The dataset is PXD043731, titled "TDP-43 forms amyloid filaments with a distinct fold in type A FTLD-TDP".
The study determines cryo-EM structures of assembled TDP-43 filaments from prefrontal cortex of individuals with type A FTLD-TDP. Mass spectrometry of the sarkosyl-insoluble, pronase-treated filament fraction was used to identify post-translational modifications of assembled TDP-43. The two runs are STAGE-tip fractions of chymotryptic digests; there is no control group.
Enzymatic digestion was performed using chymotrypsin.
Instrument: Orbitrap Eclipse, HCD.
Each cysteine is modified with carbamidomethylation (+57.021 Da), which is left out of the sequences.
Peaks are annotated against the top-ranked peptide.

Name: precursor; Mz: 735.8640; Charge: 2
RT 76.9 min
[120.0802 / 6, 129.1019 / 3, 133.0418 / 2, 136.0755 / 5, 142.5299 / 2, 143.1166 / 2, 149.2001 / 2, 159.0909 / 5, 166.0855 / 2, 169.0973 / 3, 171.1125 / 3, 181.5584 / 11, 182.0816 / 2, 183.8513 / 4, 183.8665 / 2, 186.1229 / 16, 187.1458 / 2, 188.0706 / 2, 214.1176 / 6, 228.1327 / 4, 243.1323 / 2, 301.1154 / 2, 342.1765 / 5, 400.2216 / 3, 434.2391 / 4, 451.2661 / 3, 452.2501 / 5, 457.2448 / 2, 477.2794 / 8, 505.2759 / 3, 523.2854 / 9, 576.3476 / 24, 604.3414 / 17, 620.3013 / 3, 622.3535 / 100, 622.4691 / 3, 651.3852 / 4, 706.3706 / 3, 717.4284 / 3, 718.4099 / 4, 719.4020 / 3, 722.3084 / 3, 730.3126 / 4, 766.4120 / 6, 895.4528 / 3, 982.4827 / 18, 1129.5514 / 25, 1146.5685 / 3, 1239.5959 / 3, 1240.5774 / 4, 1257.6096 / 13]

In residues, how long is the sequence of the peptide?
The peptide has 12 residues.

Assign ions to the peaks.
| m/z | ion |
|---|---|
| 182.0816 | y1 +Y |
| 451.2661 | y3 +RL |
| 651.3852 | y5 +TV |
| 766.4120 | y6 +D |
| 895.4528 | y7 +E |
| 982.4827 | y8 +S |
| 1129.5514 | y9 +F |
| 1257.6096 | y10 +Q |
| 214.1176 | b2 +NV |
| 342.1765 | b3 +Q |
| 434.2391 | y3-NH3 |
| 1239.5959 | y10-H2O |
| 1240.5774 | y10-NH3 |
| 620.3013 | y10-H2O++ |
| 186.1229 | a2 |
| 120.0802 | imm. F |
| 136.0755 | imm. Y |

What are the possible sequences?
NVQFSEDTVRLY
Probability correct: 99%

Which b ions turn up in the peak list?
b2 and b3.

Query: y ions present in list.
y1, y3, y5, y6, y7, y8, y9 and y10.

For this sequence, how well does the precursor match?
Theoretical m/z = 735.8648, thus error = -1.1 ppm.

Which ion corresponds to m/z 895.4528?
The annotation at m/z 895.4528 is y7, which stands for the last 7 residues (EDTVRLY), charge 1+.